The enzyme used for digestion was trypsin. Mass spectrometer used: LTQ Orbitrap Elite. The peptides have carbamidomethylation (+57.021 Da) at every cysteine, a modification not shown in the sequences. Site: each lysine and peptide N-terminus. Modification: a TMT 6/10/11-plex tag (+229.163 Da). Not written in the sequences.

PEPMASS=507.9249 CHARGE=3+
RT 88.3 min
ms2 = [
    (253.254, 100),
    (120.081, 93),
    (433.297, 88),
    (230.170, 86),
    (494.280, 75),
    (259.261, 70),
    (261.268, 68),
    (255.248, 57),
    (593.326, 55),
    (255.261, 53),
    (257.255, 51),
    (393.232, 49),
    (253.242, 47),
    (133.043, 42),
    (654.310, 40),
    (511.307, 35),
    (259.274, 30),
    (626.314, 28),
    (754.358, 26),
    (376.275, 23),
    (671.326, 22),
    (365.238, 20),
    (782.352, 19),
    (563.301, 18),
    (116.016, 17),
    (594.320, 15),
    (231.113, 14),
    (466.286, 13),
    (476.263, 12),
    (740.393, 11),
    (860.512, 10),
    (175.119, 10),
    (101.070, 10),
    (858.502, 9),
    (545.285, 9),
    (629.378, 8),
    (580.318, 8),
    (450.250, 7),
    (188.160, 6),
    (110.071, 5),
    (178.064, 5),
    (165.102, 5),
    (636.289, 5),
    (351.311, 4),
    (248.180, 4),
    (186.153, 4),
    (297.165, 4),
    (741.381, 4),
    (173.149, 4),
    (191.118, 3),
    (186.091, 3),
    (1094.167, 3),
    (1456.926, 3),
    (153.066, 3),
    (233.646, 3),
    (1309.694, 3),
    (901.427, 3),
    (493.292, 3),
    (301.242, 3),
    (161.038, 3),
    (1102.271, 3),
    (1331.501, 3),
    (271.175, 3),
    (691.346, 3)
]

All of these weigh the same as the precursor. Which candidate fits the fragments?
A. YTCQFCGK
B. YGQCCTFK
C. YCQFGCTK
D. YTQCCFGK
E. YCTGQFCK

A fits best.

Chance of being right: 99%
Annotation:
120.081,immonium F
433.297,y2
230.170,intact tag
494.280,b2
593.326,y3
393.232,b1
133.043,immonium C(cam)
654.310,b3
626.314,a3
376.275,y1
365.238,a1
466.286,a2
740.393,y4
101.070,immonium Q
297.165,y3++